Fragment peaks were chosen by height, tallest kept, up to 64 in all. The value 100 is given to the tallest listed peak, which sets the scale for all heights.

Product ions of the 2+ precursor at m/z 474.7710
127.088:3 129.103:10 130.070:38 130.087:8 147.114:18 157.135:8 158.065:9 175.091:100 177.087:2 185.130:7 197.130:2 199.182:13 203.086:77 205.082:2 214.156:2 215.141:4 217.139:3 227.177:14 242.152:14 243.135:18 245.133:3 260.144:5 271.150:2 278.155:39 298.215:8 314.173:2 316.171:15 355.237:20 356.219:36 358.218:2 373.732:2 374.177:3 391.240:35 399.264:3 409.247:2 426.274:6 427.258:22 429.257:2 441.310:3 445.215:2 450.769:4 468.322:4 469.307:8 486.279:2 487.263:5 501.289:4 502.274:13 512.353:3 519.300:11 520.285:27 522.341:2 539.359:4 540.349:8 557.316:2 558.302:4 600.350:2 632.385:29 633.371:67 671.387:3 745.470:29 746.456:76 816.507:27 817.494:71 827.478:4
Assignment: MAILQ[+0.9840]IMK
Probability: 0.99
Modifications: deamidation on Q5 | Theoretical neutral mass: 947.5184 Da | Precursor mass error: +9.5 ppm | Matched intensity: 75% | Protein: Transcription intermediary factor 1-beta (TRIM28, Q13263) | Protein positions: 297-304 | Organism: Homo sapiens
Marked peaks: {"a(2)": 175.091, "b(2)": 203.086, "y(6)": 746.456, "y(7)": 817.494, "y(5)": 633.371, "y(2)": 278.155, "int ILQ[+0.9840]": 356.219, "y(3)": 391.240, "y(4)": 520.285, "int AILQ[+0.9840]": 427.258, "y(1)": 147.114, "int LQ[+0.9840]": 243.135, "b(3)": 316.171, "int IL": 227.177, "y(4)-H2O": 502.274, "int IL-CO": 199.182, "y(1)-H2O": 129.103, "y(1)-NH3": 130.087, "int AIL": 298.215, "int ILQ[+0.9840]I": 469.307, "int AI-CO": 157.135, "int AI": 185.130, "int LQ[+0.9840]IM": 487.263, "y(2)-H2O": 260.144, "b(5)": 558.302, "int LQ[+0.9840]-CO": 215.141, "int Q[+0.9840]IM": 374.177, "int IM-CO": 217.139, "int IM": 245.133, "b(6)": 671.387, "y(6) 2+": 373.732, "b(4)": 429.257, "y(7) 2+": 409.247}

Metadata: Sample: Homo sapiens. The protein sample was treated with trypsin for digestion. Fragmentation = HCD.